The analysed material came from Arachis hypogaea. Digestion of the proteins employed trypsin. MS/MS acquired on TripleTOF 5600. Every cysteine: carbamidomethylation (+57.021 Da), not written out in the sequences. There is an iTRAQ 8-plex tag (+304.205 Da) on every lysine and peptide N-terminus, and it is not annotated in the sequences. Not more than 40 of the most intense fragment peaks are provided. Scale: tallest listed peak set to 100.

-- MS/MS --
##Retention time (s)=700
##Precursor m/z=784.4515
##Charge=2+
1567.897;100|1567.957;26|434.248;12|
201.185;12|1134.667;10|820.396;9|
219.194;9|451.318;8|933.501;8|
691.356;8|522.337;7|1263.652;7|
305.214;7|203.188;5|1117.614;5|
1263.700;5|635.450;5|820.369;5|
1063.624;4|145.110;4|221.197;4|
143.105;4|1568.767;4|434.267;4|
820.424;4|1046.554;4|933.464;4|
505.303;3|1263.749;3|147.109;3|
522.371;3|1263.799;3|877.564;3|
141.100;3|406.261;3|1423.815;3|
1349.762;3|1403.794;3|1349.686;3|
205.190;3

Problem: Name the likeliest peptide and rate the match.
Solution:
#1 EAGEEIIAK	99%

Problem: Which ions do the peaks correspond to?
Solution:
tag ion 305.214
a1 406.261
b1 434.248
y1 451.318
y3 635.450
b4 691.356
b5 820.396
y5 877.564
b6 933.501
b7 1046.554
y7 1063.624
b8 1117.614
y8 1134.667